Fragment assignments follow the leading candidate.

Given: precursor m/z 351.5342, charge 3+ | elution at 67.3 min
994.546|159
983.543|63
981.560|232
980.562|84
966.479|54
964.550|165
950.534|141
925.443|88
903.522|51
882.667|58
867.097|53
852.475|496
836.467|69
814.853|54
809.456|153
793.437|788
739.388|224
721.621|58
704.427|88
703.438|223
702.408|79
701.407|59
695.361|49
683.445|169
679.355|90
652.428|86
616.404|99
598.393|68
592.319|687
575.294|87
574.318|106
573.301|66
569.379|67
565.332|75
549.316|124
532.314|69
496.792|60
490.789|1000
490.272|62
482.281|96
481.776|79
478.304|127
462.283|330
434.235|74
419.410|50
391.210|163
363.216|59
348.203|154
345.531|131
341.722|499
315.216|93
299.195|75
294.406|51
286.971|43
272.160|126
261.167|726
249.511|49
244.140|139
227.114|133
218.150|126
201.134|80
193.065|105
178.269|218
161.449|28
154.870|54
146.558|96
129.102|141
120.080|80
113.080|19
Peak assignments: {"490.789": "c8^2", "793.437": "z7", "261.167": "c2", "592.319": "c5", "852.475": "c7", "462.283": "z4", "739.388": "c6", "391.210": "b3", "809.456": "y7", "244.140": "b2", "227.114": "b2-17", "345.531": "p-18^3", "478.304": "y4", "218.150": "y2", "549.316": "z5", "315.216": "z3", "575.294": "b5", "980.562": "c8", "120.080": "imm F", "565.332": "y5", "363.216": "a3"}
Best match: SRFPSFLKA, 99%
Modified residues: none
Elemental formula: C50H77N13O12
Monoisotopic mass: 1051.5815 Da
Backbone bonds with an ion: 7 of 8
Source protein: RNA-binding protein 42 (RBM42, Q9BTD8)
Position in protein: 402-410
Residues the ladder does not order: S1-R2

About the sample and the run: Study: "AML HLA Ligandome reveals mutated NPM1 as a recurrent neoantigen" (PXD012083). Sample species: Homo sapiens. Conditions of this sample: clinical group: acute myeloid leukemia; extract: HLA-bound peptides (immunoprecipitation). Keep in mind that nobody digested this sample with a protease before measuring it. Ion dissociation was performed by EThcD.